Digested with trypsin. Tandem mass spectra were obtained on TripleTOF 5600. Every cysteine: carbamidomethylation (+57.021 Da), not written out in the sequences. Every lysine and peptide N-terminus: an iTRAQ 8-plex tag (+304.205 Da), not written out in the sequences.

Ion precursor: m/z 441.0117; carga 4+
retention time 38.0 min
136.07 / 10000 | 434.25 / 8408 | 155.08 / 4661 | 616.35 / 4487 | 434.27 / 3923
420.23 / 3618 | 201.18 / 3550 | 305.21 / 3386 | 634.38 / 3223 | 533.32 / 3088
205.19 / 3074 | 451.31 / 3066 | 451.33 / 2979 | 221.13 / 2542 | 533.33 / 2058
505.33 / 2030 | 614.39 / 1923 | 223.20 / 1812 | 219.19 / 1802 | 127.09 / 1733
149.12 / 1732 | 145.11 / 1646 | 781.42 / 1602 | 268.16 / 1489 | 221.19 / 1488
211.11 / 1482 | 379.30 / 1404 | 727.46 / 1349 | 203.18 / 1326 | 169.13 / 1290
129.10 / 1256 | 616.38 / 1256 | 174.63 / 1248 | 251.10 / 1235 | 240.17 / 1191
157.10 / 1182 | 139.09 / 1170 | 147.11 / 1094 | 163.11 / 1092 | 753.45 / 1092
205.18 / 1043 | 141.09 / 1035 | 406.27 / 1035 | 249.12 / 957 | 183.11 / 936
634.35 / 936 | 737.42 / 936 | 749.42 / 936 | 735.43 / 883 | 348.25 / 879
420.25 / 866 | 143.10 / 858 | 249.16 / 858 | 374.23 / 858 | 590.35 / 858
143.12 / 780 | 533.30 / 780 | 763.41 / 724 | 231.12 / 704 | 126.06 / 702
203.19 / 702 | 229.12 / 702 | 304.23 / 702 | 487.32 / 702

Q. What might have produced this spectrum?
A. EVTFVPGLYK
Probability correct: 0.99

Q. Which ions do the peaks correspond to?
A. Y immonium 136.07 | int. PGL 268.16 | a1 406.27 | b1 434.25 | y1 451.33 | a2 505.33 | b2 533.32 | y2 614.39 | b3-H2O 616.35 | b3 634.38 | y3 727.46 | b4 781.42

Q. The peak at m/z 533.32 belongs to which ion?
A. The signal at m/z 533.32 corresponds to b2, namely the first 2 residues (EV), charge 1+.